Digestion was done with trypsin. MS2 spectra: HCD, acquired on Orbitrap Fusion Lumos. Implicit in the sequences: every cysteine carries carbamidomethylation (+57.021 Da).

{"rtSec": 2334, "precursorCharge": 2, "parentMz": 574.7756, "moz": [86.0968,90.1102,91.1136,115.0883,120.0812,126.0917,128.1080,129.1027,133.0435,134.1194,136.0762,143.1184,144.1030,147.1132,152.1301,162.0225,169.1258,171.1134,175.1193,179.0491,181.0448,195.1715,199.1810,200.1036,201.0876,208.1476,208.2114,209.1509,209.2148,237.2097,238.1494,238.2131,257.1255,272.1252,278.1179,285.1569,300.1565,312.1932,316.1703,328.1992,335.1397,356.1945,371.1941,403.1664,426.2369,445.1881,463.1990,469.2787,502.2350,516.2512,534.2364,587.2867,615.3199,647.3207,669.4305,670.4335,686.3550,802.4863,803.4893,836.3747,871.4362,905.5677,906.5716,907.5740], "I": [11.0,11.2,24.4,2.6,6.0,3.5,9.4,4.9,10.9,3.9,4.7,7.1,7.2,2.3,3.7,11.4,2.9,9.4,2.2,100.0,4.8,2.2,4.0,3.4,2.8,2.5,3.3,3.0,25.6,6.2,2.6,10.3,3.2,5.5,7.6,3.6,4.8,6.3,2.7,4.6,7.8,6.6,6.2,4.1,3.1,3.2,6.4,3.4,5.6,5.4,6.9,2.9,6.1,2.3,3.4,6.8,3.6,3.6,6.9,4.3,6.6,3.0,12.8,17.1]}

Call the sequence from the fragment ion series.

Precursor neutral mass is 1147.537 Da (m/z 574.7756, charge state 2+).

Reading from the C-terminal end, the y series starts at water plus a proton (19.018):
y1 179.0491: +160.0313 = C(+57.02)
y2 278.1179: +99.0688 = V
y3 335.1397: +57.0218 = G
y4 463.1990: +128.0593 = Q
y5 534.2364: +71.0374 = A
y6 647.3207: +113.0843 = L/I
The gap from the last y ion to the whole peptide (MH+) is 501.22, which corresponds to residues left unassigned

b series, read from the N-terminus, beginning at a proton (1.007):
b2 171.1134: +170.1061 = a gap that fits A + V, or G + L/I (order open)
b3 300.1565: +129.0431 = E
b4 371.1941: +71.0376 = A
b5 502.2350: +131.0409 = M
b6 615.3199: +113.0849 = L/I
b7 686.3550: +71.0351 = A
b9 871.4362: +185.0812 = a gap that fits A + N, or G + Q (order open)
From the last b ion to the whole peptide (MH+ - H2O): 259.10 = a gap that fits C(+57.02) + V, or M + Q (order open)

Result: <170.1061>EAMLAQGVC, incomplete where a mass is shown. Any L could be I.

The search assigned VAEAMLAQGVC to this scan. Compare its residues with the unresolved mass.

VA accounts for the 170.1061 gap (calc. 170.106).
Peptide mass: 1147.537 Da (calculated).

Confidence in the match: 0.99
Matched peaks: 179.0491 [y(1)], 278.1179 [y(2)], 335.1397 [y(3)], 463.1990 [y(4)], 534.2364 [y(5)], 647.3207 [y(6)], 171.1134 [b(2)], 300.1565 [b(3)], 371.1941 [b(4)], 502.2350 [b(5)], 615.3199 [b(6)], 686.3550 [b(7)], 871.4362 [b(9)], 445.1881 [y(4)-H2O], 143.1184 [a(2)], 257.1255 [internal AQG], 272.1252 [internal AEA], 285.1569 [internal QGV], 316.1703 [internal AML], 356.1945 [internal AQGV], 403.1664 [internal AEAM], 86.0968 [imm L/I], 133.0435 [imm C(cam)]